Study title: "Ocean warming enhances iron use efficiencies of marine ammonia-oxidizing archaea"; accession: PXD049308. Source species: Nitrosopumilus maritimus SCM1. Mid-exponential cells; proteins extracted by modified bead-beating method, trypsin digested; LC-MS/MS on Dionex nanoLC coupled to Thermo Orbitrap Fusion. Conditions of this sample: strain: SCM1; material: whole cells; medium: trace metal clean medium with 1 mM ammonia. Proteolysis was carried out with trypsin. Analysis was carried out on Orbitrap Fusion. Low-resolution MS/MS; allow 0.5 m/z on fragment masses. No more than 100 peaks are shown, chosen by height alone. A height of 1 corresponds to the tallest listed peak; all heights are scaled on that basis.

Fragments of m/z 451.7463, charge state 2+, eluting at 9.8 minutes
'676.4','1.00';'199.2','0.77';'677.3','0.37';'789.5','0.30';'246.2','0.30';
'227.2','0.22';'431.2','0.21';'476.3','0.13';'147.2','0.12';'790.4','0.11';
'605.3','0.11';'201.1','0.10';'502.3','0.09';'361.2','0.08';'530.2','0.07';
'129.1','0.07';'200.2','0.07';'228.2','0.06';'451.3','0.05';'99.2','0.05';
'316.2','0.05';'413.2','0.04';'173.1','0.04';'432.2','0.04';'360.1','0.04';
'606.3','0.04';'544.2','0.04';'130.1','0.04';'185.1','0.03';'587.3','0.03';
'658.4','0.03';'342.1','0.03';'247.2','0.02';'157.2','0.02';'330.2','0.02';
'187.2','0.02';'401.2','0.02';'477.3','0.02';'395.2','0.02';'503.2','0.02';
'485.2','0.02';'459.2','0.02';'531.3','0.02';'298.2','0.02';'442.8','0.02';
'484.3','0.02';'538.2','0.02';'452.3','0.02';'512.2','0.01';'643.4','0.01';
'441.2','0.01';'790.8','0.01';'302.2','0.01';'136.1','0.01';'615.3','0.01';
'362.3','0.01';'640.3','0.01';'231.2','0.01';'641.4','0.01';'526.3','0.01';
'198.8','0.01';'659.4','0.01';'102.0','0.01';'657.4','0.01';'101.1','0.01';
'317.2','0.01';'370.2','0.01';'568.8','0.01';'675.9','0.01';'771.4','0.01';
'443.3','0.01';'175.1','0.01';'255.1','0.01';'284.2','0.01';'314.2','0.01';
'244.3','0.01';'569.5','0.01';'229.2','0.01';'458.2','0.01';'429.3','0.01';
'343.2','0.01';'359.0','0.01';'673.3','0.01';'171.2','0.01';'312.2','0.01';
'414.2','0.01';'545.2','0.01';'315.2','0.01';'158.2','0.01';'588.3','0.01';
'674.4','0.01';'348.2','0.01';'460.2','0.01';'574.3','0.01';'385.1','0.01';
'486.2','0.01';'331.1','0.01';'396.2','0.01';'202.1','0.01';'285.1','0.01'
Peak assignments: 147.2: y1 +K, 246.2: y2 +V, 361.2: y3 +D, 476.3: y4 +D, 605.3: y5 +E, 676.4: y6 +A, 789.5: y7 +L, 395.2: y7++, 227.2: b2 +LL, 129.1: y1-H2O, 587.3: y5-H2O, 658.4: y6-H2O, 199.2: a2, 362.3: y3 isotope, 477.3: y4 isotope, 606.3: y5 isotope, 677.3: y6 isotope, 790.4: y7 isotope
Assignment: LLAEDDVK
Estimated confidence: confident, 99%
Modified residues: none
Cleavages seen: 7 of 7
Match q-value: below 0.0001
From protein: Roadblock/LAMTOR2 domain-containing protein (Nmar_0589, A9A356)
Position in protein: 43-50